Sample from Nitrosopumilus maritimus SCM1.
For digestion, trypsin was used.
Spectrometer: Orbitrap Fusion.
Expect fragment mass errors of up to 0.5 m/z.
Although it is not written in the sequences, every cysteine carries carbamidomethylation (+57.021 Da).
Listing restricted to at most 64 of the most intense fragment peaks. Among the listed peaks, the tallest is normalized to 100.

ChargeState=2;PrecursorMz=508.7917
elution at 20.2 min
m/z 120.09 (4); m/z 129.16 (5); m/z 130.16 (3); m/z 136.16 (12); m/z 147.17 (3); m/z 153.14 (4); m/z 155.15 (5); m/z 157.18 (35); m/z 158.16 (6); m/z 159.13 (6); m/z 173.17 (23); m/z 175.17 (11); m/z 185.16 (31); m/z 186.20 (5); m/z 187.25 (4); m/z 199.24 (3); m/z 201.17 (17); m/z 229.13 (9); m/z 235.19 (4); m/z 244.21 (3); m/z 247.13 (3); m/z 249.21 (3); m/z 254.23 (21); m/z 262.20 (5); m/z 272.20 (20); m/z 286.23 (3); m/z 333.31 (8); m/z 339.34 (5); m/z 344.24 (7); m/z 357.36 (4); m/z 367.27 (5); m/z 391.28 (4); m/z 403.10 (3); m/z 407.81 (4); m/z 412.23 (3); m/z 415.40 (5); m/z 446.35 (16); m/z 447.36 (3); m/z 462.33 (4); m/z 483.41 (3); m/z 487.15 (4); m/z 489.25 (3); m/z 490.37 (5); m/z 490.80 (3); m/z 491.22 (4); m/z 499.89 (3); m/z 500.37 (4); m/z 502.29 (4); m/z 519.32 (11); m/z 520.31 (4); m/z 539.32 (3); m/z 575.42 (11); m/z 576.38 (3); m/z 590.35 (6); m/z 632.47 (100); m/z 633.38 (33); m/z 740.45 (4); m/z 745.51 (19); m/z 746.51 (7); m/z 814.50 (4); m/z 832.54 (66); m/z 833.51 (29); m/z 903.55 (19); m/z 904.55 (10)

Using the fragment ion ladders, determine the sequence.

Charge 2+ and m/z 508.7917 put the neutral mass of the precursor at 1015.569 Da.

y ladder from the C-terminus, baseline water + proton = 19.018:
y1 175.17: +156.15 = R
y2 262.20: +87.03 = S
y3 333.31: +71.11 = A
y4 446.35: +113.04 = L/I
y5 575.42: +129.07 = E
y6 632.47: +57.05 = G
y7 745.51: +113.04 = L/I
y8 832.54: +87.03 = S
y9 903.55: +71.01 = A
From the last y ion to the intact peptide (MH+): 113.03 = L/I

b ladder (N-terminus first), start = proton (1.007):
b2 185.16: +184.15 = perhaps A + L/I, or P + S (order unknown)
b3 272.20: +87.04 = S

The match is the peptide LASIGELASR. Its calculated mass is 1015.566 Da. The steps do not tell L from I, so the letters chosen there are not shown by the ladders.

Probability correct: 0.99
Peak annotations: {"a2": 157.18, "y1": 175.17, "b2": 185.16, "b3-18": 254.23, "y2": 262.20, "b3": 272.20, "y3": 333.31, "a4": 357.36, "b4-18": 367.27, "y4": 446.35, "y4 13C": 447.36, "parent-18(2+)": 499.89, "y5": 575.42, "y5 13C": 576.38, "y6": 632.47, "y6 13C": 633.38, "y7": 745.51, "y7 13C": 746.51, "y8": 832.54, "y8 13C": 833.51, "y9": 903.55, "y9 13C": 904.55}